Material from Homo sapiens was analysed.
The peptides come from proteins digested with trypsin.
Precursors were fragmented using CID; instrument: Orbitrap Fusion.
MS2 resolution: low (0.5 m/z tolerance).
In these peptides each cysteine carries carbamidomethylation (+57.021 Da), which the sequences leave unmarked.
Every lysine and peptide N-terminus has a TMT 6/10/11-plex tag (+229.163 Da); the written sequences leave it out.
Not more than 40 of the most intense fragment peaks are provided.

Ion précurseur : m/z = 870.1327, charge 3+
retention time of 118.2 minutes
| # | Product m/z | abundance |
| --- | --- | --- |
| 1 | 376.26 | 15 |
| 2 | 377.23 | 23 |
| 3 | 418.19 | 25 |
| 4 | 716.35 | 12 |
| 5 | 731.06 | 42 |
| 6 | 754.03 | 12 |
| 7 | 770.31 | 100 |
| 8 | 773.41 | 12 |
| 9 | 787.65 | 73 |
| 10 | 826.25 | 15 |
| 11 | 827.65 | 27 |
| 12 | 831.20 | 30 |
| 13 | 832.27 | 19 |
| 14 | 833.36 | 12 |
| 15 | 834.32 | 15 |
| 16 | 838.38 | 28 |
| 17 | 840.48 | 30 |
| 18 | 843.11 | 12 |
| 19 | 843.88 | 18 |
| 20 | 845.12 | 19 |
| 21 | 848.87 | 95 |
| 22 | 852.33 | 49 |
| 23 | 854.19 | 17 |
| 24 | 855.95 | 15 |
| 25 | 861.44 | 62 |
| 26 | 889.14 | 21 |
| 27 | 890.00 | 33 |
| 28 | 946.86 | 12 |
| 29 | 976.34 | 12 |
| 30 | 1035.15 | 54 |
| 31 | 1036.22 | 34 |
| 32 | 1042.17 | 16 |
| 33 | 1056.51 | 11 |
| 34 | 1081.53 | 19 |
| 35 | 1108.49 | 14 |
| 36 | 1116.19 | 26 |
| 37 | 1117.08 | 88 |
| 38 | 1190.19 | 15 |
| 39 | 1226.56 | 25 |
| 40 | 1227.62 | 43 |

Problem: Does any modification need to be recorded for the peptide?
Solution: No, there is none to report.

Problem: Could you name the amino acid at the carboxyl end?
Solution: K, that is, lysine.

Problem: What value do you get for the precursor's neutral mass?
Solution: Multiplying (m/z − 1.00728) by 3 gives a neutral mass of 2607.376 Da.

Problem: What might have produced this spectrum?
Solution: FPIEDASNKLPCNCGAK
Est. probability: 0.99

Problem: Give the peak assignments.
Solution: 1117.08 b16(2+); 787.65 b10(2+); 1035.15 y7; 731.06 b9(2+); 1036.22 y7 isotope; 831.20 b5; 377.23 b1; 889.14 y12(2+); 832.27 b5 isotope; 1081.53 b15(2+); 854.19 y11(2+); 376.26 y1; 716.35 b4; 946.86 y13(2+)

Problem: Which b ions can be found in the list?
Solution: b1, b4, b5, b9, b10, b15 and b16.